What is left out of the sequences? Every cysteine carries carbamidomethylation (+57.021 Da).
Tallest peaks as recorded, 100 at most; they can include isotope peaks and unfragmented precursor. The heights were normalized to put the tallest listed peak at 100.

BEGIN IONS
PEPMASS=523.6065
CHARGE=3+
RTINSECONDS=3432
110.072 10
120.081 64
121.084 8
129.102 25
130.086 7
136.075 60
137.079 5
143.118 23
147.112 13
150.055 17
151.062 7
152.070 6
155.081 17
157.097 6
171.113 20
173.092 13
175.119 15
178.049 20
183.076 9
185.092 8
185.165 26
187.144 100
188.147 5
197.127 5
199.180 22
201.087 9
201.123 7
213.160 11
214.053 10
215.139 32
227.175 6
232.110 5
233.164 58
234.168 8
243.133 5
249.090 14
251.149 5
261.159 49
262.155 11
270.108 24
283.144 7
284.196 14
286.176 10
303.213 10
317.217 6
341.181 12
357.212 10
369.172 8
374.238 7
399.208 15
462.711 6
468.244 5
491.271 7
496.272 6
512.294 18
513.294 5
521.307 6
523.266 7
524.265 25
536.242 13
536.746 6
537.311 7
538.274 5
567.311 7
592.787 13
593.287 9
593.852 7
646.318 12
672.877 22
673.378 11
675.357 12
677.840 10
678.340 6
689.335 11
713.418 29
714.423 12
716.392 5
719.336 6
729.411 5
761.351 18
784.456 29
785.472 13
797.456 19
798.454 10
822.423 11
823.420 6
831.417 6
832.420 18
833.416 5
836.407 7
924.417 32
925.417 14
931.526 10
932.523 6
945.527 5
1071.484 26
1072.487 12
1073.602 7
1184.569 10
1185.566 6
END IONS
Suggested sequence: TLAVLFYDNNDRK
Confidence in the match: secure, 99%
Modifications: none; Elemental formula: C70H109N19O22; Bond coverage: 8 of 12; Protein: Thioredoxin domain-containing protein (100118209, A0A7M7H2L4); Protein's organism: Nasonia vitripennis
Identified fragments:
imm. F: 120.081
imm. F isotope: 121.084
y1-H2O: 129.102
y1-NH3: 130.086
imm. Y: 136.075
imm. Y isotope: 137.079
y1: 147.112
a2: 187.144
a2 isotope: 188.147
b2-H2O: 197.127
b2: 215.139
internal-LAV: 284.196
b3: 286.176
y2: 303.213
y7 2+: 462.711
y8 2+: 536.242
y8 2+ isotope: 536.746
y9 2+: 592.787
y9 2+ isotope: 593.287
y11 2+: 677.840
y11 2+ isotope: 678.340
y6: 761.351
y7: 924.417
y7 isotope: 925.417
y8: 1071.484
y8 isotope: 1072.487
y9: 1184.569
y9 isotope: 1185.566
Probably co-isolated: IFAPDAIVAK [z=2] - b2 261.159, y3 317.217, y7 713.418, y8 784.456, y9 931.526

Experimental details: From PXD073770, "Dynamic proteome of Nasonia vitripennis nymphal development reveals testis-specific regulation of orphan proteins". The sample originates from Nasonia vitripennis. Protein digestion was performed with trypsin. Source instrument: Q Exactive HF.